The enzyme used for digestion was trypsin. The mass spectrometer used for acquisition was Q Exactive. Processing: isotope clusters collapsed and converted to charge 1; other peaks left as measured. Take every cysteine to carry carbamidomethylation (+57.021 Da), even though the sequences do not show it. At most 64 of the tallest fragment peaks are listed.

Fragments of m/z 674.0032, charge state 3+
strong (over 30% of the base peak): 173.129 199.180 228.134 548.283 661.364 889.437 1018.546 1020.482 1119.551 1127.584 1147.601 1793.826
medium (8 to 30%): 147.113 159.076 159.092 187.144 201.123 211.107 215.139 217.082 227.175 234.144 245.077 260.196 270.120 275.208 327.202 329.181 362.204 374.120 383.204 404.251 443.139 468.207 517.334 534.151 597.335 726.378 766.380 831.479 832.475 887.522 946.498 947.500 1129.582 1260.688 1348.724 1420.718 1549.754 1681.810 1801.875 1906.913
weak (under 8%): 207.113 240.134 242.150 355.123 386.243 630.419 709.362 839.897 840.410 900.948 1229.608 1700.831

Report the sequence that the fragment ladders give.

The precursor ion at m/z 674.0032 carries charge 3+, so its neutral mass is 2018.988 Da.

Beginning at water plus a proton (19.018), read the y ions from the C-terminus:
y1 147.113: +128.095 = K
y2 275.208: +128.095 = K
y3 404.251: +129.043 = E
y4 517.334: +113.083 = L/I
y5 630.419: +113.085 = L/I
y7 887.522: +257.103 = perhaps A + W, or C(+57.02) + P, or E + Q (order unknown)
y9 1147.601: +260.079 = perhaps E + M (order unknown)
y10 1260.688: +113.087 = L/I
y11 1420.718: +160.030 = C(+57.02)
y12 1549.754: +129.036 = E
y14 1793.826: +244.072 = perhaps D + E, or M(+15.99) + P (order unknown)
y15 1906.913: +113.087 = L/I
From the last y ion up to MH+: 113.08 = L/I

Combined: LL[gap 244.072]ECL[gap 260.079][gap 257.103]LLEKK. These steps give only the mass of each gap. Mass does not tell L from I, so L stands for either.

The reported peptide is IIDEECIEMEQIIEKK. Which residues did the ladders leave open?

DE accounts for the 244.072 gap (calc. 244.070).
EM accounts for the 260.079 gap (calc. 260.083).
EQ accounts for the 257.103 gap (calc. 257.101).
Total: 2018.990 Da calculated, 2018.988 Da from the precursor.

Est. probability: 99%
Marked peaks: [(1793.826, "y14"), (1147.601, "y9"), (199.180, "a2"), (1129.582, "y9-H2O"), (1420.718, "y11"), (1906.913, "y15"), (1260.688, "y10"), (147.113, "y1"), (227.175, "b2"), (275.208, "y2"), (517.334, "y4"), (404.251, "y3"), (1549.754, "y12"), (534.151, "internal DEEC"), (374.120, "internal DEE"), (887.522, "y7"), (766.380, "y12-H2O 2+"), (386.243, "y3-H2O"), (630.419, "y5"), (839.897, "y13 2+")]